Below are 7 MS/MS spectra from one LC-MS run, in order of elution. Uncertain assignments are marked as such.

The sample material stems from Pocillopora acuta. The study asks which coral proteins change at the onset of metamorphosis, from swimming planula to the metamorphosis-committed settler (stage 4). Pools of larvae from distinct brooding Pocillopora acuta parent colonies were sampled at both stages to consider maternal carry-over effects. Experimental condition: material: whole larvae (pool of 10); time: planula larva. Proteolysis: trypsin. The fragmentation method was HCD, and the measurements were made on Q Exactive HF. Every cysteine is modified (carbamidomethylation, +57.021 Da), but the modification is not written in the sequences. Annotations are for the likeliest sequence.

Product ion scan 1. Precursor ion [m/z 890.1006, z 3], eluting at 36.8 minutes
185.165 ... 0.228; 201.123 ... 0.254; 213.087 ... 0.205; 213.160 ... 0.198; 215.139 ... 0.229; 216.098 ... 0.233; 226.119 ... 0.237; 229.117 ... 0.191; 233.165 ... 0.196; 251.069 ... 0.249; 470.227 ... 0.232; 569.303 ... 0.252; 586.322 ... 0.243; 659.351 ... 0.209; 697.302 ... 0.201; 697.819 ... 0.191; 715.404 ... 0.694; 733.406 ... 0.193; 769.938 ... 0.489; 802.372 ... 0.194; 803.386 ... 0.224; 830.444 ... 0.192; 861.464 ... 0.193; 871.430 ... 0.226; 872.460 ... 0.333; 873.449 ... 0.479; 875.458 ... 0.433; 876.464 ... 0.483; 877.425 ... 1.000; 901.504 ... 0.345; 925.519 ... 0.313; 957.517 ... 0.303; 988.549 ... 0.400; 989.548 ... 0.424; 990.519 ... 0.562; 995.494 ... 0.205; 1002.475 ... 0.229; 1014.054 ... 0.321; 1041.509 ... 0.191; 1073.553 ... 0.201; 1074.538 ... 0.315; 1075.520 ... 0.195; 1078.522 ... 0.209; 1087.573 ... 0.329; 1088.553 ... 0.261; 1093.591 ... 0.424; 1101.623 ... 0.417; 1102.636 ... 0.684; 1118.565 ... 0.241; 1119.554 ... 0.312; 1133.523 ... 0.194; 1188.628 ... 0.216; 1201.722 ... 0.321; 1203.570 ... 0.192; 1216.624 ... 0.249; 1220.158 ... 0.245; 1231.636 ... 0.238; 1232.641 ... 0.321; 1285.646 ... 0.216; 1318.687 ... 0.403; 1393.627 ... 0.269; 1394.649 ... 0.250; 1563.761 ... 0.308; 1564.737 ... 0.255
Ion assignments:
- 715.40: y(6)
- 901.50: y(8)
- 1087.57: y(9)
- 1216.62: y(10)
- 1041.51: y(17)++
- 586.32: b(5)
- 1203.57: b(10)
- 226.12: b(2)-NH3
- 569.30: b(5)-NH3
Interpretation: KNTLEPDFEETFEWSVPEDKVK with an M+1 precursor (confidence 90%)
Intensity explained: 14% | Protein match: Uncharacterized protein (PMEA_00012855, A0AAU9WVK3)

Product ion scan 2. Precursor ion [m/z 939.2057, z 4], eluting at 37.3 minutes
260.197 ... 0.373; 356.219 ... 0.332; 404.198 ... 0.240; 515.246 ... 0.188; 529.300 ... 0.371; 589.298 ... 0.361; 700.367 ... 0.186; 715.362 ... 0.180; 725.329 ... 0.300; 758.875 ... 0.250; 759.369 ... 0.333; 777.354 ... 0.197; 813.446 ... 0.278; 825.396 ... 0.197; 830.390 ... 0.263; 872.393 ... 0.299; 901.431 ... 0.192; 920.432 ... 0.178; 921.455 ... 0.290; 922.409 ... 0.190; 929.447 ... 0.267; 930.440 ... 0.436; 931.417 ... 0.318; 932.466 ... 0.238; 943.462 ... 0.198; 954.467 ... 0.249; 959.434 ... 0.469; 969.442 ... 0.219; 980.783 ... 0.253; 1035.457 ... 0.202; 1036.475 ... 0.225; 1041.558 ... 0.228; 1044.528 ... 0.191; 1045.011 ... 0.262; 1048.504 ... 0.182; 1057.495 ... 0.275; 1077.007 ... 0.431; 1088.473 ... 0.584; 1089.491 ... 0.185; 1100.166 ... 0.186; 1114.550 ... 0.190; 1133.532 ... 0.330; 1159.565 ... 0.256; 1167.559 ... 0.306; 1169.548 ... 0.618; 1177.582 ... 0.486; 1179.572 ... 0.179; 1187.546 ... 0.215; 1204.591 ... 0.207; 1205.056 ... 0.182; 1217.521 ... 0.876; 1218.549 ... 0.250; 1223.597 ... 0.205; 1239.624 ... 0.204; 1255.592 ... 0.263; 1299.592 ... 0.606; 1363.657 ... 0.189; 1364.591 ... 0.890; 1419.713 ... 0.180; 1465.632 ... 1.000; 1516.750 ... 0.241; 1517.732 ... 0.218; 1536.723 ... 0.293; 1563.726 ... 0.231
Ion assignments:
- 260.20: y(2)
- 529.30: y(5)
- 715.36: y(7)
- 830.39: y(8)
- 943.46: y(9)
- 1177.58: y(11)
- 589.30: y(11)++
- 1363.66: y(13)
- 1563.73: y(15)
- 929.45: y(25)+++
- 980.78: y(27)+++
- 356.22: b(3)
- 1223.60: b(22)++
- 1159.57: y(11)-H2O
- 1536.72: b(14)-NH3
- 1036.48: b(18)-H2O++
Interpretation: LLEVEVEPGMRDGQEYPFVAEGEPHIDGEPGDLK with an M+2 precursor (confidence 90%)
Intensity explained: 23%

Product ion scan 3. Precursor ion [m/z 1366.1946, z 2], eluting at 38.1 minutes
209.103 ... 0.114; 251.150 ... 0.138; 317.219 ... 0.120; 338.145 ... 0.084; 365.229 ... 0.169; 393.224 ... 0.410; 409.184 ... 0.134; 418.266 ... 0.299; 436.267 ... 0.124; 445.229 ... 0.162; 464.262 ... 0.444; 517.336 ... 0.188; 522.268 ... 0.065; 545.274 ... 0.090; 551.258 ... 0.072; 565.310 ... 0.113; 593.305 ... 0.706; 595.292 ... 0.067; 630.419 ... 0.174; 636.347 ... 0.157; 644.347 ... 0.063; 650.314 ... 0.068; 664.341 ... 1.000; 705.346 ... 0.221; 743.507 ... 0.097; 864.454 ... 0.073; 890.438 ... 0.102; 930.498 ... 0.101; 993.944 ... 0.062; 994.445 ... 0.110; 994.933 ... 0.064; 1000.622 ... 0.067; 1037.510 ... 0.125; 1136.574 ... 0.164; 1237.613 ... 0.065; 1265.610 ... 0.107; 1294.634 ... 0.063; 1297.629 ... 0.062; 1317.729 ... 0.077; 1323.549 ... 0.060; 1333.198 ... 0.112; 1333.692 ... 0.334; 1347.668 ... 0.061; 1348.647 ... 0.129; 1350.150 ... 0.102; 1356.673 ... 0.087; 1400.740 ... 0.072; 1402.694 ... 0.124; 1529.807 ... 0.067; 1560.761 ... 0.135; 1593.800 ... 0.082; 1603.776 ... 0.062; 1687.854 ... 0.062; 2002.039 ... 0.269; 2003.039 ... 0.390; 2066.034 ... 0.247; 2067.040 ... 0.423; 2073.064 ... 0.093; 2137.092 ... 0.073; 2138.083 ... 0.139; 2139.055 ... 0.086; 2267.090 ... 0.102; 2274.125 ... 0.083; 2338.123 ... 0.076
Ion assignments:
- 317.22: y(3)
- 418.27: y(4)
- 517.34: y(5)
- 630.42: y(6)
- 743.51: y(7)
- 1317.73: y(12)
- 1593.80: y(14)
- 2066.03: y(18)
- 2137.09: y(19)
- 1237.61: y(22)++
- 393.22: b(4)
- 464.26: b(5)
- 593.31: b(6)
- 664.34: b(7)
- 890.44: b(9)
- 1037.51: b(10)
- 1136.57: b(11)
- 1265.61: b(12)
- 993.94: b(18)++
- 1529.81: y(14)-CH4SO
- 2002.04: y(18)-CH4SO
- 2073.06: y(19)-CH4SO
- 1348.65: b(13)-CH4SO
- 365.23: a(4)
- 436.27: a(5)
- 565.31: a(6)
- 636.35: a(7)
- 1333.20: p-CH4SO++
- 1356.67: p-NH3++
- 209.10: int. HA
- 251.15: int. IH
- 338.15: int. HAE
- 409.18: int. HAEA
- 994.45: b(18)++ isotope
- 1333.69: p-CH4SO++ isotope
- 2003.04: y(18)-CH4SO isotope
- 2067.04: y(18) isotope
- 2138.08: y(19) isotope
Interpretation: AAIHAEAPEFVEM(+15.99)STEQEILVTGIK with an M+2 precursor (confidence 99%)
Intensity explained: 77%

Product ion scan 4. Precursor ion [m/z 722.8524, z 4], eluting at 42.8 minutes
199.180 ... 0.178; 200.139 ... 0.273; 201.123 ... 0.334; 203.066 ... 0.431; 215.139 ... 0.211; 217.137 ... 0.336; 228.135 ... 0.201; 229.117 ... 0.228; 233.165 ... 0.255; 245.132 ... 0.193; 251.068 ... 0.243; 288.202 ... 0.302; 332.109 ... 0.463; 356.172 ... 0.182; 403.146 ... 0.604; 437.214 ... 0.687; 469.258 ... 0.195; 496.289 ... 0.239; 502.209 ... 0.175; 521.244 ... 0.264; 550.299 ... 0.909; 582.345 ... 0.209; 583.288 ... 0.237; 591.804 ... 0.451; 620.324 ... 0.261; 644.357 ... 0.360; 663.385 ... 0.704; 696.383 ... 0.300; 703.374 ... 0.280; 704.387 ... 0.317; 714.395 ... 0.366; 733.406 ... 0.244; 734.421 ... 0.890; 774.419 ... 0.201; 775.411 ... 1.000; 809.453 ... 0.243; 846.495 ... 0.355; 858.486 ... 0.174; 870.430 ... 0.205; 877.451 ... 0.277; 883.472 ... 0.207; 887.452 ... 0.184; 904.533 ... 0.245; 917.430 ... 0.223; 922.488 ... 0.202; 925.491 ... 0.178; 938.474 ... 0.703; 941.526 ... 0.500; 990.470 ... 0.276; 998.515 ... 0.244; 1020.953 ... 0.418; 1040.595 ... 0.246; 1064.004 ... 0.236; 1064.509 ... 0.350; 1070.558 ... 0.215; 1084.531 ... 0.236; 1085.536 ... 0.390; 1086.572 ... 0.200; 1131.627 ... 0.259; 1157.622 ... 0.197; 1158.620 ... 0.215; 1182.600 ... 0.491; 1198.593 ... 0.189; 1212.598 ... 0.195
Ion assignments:
- 437.21: y(3)
- 550.30: y(4)
- 663.39: y(5)
- 734.42: y(6)
- 904.53: y(8)
- 245.13: b(2)
- 1020.95: b(18)++
- 217.14: a(2)
Interpretation: MLEDLSGNRKEEYMSEAGIALLFDR with an M+1 precursor (confidence 85%)
Intensity explained: 21%

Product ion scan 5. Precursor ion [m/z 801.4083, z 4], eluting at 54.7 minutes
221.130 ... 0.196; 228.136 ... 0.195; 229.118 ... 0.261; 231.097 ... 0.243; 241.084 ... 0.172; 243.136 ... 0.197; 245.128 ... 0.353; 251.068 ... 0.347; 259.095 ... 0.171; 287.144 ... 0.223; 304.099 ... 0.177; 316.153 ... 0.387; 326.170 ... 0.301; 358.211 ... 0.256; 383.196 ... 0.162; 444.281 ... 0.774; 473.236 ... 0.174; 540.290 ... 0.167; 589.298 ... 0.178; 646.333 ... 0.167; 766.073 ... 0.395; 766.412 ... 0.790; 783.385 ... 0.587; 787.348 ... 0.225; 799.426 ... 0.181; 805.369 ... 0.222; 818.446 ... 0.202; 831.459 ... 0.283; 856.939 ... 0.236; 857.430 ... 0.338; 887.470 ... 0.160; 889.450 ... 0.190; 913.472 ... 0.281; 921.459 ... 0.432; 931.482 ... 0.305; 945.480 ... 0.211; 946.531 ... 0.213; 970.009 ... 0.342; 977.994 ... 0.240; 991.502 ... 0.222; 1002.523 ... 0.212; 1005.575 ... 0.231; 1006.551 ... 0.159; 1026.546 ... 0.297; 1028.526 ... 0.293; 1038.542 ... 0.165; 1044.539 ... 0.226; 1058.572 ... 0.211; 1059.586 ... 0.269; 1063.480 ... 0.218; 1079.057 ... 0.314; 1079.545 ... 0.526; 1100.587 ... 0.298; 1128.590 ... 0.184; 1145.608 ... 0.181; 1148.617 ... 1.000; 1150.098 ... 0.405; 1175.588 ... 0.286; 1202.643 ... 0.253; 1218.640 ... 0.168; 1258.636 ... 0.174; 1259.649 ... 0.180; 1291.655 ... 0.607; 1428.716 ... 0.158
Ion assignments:
- 444.28: y(4)
- 818.45: y(7)
- 799.43: y(13)++
- 856.94: y(14)++
- 921.46: y(15)++
- 977.99: y(16)++
- 1028.53: y(17)++
- 1079.06: y(18)++
- 1128.59: y(19)++
- 1038.54: y(26)+++
- 316.15: b(3)
Interpretation: SLDLLNCEVTTIEDYRAEIFNM(+15.99)IPSLK with an M+2 precursor (confidence 85%)
Intensity explained: 19% | Protein match: Uncharacterized protein (PMEA_00035379, A0AAU9W6Y0)

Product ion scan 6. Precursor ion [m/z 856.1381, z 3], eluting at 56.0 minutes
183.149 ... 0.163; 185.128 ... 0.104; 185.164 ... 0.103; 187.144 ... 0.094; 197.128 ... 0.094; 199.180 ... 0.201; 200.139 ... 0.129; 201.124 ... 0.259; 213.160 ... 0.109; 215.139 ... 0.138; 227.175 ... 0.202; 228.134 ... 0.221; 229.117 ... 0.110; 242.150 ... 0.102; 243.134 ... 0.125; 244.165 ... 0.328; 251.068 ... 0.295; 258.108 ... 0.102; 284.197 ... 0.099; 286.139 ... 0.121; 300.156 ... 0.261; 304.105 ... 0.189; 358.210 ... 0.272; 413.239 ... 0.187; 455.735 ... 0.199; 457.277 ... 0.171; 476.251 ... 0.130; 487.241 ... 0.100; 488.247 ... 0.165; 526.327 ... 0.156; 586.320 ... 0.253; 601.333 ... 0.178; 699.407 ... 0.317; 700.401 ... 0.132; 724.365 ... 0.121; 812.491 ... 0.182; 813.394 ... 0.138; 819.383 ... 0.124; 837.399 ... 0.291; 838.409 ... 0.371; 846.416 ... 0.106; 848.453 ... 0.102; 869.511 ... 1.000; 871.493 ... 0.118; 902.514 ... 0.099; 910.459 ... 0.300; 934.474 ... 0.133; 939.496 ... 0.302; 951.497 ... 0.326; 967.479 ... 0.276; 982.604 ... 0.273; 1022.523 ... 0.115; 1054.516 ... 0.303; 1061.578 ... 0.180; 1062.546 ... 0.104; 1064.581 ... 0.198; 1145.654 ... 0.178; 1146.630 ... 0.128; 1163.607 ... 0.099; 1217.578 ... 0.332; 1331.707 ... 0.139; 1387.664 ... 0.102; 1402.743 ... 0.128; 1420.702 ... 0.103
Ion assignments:
- 244.17: y(2)
- 358.21: y(3)
- 457.28: y(4)
- 586.32: y(5)
- 699.41: y(6)
- 812.49: y(7)
- 869.51: y(8)
- 982.60: y(9)
- 1145.65: y(10)
- 1331.71: y(12)
- 1402.74: y(13)
- 724.37: b(6)
- 838.41: b(7)
- 951.50: b(8)
- 476.25: b(8)++
- 1064.58: b(9)
- 934.47: b(8)-NH3
- 1146.63: b(10)-NH3
- 258.11: int. ADA
- 284.20: int. IVA
- 286.14: int. VAD
- 413.24: int. GLLE
Interpretation: FDKYGINLIVADAYLGLLEVNPK with an M+1 precursor (confidence 99%)
Intensity explained: 42%

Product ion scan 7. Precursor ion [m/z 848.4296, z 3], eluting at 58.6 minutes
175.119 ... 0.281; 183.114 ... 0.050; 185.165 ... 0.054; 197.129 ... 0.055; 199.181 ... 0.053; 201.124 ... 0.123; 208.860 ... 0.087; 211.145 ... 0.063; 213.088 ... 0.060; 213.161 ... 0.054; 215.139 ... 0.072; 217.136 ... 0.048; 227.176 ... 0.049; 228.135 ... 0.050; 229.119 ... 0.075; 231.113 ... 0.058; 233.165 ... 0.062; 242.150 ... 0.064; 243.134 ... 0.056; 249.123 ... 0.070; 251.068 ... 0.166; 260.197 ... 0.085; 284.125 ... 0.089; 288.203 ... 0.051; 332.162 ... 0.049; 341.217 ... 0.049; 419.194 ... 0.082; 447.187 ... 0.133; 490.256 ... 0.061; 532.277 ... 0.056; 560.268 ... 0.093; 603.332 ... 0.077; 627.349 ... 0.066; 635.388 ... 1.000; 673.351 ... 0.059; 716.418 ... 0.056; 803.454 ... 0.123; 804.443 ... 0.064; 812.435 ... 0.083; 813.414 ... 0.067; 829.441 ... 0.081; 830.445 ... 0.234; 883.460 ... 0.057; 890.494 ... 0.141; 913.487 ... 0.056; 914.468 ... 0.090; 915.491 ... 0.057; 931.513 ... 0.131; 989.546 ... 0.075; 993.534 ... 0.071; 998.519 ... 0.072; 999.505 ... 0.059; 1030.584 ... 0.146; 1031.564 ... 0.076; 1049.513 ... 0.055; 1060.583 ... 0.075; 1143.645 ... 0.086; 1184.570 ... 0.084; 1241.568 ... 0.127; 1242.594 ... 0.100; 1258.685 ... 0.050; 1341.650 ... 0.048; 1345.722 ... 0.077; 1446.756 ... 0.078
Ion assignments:
- 260.20: y(2)
- 627.35: y(5)
- 883.46: y(8)
- 1184.57: y(11)
- 1241.57: y(12)
Interpretation: SDGLAVLGVFIEVGGEDNAAYGFLK with an M+2 precursor (confidence 60%)